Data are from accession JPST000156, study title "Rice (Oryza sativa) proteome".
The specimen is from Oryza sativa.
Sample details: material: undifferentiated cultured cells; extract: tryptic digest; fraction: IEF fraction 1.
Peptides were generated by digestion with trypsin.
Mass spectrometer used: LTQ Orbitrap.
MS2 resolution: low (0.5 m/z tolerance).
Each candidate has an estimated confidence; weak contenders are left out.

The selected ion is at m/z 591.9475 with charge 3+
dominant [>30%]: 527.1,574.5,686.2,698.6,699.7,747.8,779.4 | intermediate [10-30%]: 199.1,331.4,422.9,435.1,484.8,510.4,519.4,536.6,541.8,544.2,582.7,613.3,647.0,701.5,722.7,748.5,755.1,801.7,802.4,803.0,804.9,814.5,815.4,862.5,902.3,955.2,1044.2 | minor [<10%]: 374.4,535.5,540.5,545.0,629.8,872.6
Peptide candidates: {"VVIGM[Oxidation]DVAASEFYNDK": 0.90}
Modifications: oxidation on M5; Molecular formula: C78H120N18O27S; Theoretical neutral mass: 1772.8291 Da; Mass error: -4.7 ppm; Explained intensity: 32%; Bond coverage: 6 of 15; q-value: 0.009; Neutral mass: 1772.821 Da
Annotated peaks:
199.1 b2
613.3 b6-H2O
629.8 y11 2+
686.2 y5
747.8 b14-H2O 2+
779.4 y14-H2O 2+
814.5 b15 2+
815.4 y6
902.3 y7